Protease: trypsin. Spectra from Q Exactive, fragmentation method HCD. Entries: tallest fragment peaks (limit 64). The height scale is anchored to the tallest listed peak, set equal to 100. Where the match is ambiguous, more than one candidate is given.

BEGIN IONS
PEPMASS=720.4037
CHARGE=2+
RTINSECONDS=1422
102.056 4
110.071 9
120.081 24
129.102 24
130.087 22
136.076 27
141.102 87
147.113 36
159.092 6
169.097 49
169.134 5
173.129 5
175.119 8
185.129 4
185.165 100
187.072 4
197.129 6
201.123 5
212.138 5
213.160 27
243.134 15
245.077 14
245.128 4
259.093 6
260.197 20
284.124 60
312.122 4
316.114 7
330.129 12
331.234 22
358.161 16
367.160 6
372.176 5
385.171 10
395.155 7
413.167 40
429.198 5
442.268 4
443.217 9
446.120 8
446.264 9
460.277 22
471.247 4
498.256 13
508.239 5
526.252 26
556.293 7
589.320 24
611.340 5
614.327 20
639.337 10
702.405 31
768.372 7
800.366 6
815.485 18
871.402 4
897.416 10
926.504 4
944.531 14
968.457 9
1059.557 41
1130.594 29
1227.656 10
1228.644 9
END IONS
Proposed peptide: IVPADELLEEALK, 99%
Modified residues: none | Intensity explained: 80% | Bond coverage: 11 of 12 | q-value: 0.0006 | Neutral mass: 1438.793 Da | Order taken from the database: I1-V2
Marked peaks: 147.11 is y_1, 260.20 is y_2, 331.23 is y_3, 460.28 is y_4, 589.32 is y_5, 702.41 is y_6, 815.49 is y_7, 944.53 is y_8, 1059.56 is y_9, 1130.59 is y_10, 1227.66 is y_11, 614.33 is y_11++, 213.16 is b_2, 129.10 is y_1-H2O, 130.09 is y_1-NH3, 442.27 is y_4-H2O, 185.17 is a_2, 141.10 is int(PA-CO), 169.10 is int(PA), 169.13 is int(VP-CO), 185.13 is int(AL), 187.07 is int(AD), 197.13 is int(VP), 243.13 is int(EL), 245.08 is int(DE), 259.09 is int(EE), 284.12 is int(PAD), 312.12 is int(EEA-H2O), 316.11 is int(ADE), 330.13 is int(EEA), 358.16 is int(DEL), 372.18 is int(LEE), 413.17 is int(PADE), 429.20 is int(ADEL), 443.22 is int(LEEA), 471.25 is int(DELL), 526.25 is int(PADEL), 639.34 is int(PADELL), 102.06 is E immonium